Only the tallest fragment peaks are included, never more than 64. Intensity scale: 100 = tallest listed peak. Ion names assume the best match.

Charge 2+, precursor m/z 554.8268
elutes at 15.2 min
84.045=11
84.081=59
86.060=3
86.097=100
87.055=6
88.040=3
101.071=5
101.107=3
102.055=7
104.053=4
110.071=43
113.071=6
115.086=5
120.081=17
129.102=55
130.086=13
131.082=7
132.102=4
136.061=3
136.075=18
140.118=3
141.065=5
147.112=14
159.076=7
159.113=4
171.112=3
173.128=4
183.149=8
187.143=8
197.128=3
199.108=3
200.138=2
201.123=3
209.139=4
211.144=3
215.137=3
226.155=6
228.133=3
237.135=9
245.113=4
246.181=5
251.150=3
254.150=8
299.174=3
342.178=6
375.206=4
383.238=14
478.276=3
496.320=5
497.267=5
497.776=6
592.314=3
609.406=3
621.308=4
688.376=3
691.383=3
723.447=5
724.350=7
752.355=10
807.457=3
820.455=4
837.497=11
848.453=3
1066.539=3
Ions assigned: 147.112 y1 +K, 246.181 y2 +V, 383.238 y3 +H, 496.320 y4 +I, 609.406 y5 +L, 723.447 y6 +N, 837.497 y7 +N, 159.076 b2 +GT, 129.102 y1-H2O, 130.086 y1-NH3, 820.455 y7-NH3, 141.065 b2-H2O, 254.150 b3-H2O, 131.082 a2, 187.143 internal TI-CO, 197.128 internal TI-H2O, 200.138 internal IN-CO, 209.139 internal HV-CO, 215.137 internal TI, 228.133 internal IN, 237.135 internal HV, 251.150 internal IH, 342.178 internal INN, 478.276 internal NLIH, 84.081 imm. K-NH3, 86.097 imm. L/I, 87.055 imm. N, 101.107 imm. K, 110.071 imm. H
Putative IDs: {"GTINNLIHVK": "99%"}
Theoretical neutral mass: 1107.6400 Da; Mass error: -0.9 ppm; Share of listed intensity explained: 69%; Source protein: 5'-AMP-activated protein kinase subunit beta-2 (PRKAB2, O43741); Observed mass: 1107.639 Da; Order not fixed by the main ion series: G1-T2

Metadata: Sample from Homo sapiens. Conditions of this sample: material: kidney tumour tissue; clinical group: renal cell carcinoma; extract: HLA class I immunopeptides (W6/32 immunoprecipitation); fraction: 3. No protease was added before measurement. Acquisition was done on Q Exactive HF.